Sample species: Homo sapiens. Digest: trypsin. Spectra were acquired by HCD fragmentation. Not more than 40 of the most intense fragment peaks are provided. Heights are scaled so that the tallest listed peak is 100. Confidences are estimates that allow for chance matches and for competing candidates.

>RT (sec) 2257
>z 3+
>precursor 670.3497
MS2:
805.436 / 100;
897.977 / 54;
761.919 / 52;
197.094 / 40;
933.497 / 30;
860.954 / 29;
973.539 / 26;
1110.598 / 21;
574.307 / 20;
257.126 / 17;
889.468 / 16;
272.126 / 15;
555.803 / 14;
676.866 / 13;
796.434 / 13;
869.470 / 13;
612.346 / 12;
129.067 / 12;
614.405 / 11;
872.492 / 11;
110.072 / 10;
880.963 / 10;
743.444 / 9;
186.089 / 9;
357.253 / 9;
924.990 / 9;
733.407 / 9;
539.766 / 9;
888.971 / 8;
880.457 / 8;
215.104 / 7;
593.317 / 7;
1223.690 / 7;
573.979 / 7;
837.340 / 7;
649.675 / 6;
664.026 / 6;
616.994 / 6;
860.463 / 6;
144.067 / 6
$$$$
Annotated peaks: {"805.44": "y14++", "897.98": "y16++", "761.92": "y13++", "197.09": "b2-H2O", "933.50": "y17++", "860.95": "y15-NH3++", "973.54": "y8", "1110.60": "y9", "257.13": "internal-AGQ", "889.47": "y16-NH3++", "272.13": "b3", "555.80": "y9++", "676.87": "y11++", "796.43": "y14-H2O++", "869.47": "y15++", "612.35": "y10++", "129.07": "internal-AG", "614.41": "y5", "872.49": "y7", "110.07": "Imm-H", "743.44": "y6", "186.09": "internal-GQ", "357.25": "y3", "924.99": "y17-NH3++", "733.41": "y12++", "888.97": "y16-H2O++", "215.10": "b2", "1223.69": "y10", "860.46": "y15-H2O++", "144.07": "b1"}
Top hit: (ac)-TAGQSGLELHTEETRPLK (very high, 99%)
Modified residues: acetylation on the N-terminus
Formula: C85H141N25O31
Calculated monoisotopic mass: 2008.0225 Da
Mass error: +2.4 ppm
Bonds covered: 14 of 17
Source protein: Zinc finger and SCAN domain-containing protein 20 (ZSCAN20, P17040)
Taxon: Homo sapiens
Residues the ladder does not order: T14-R15, P16-K18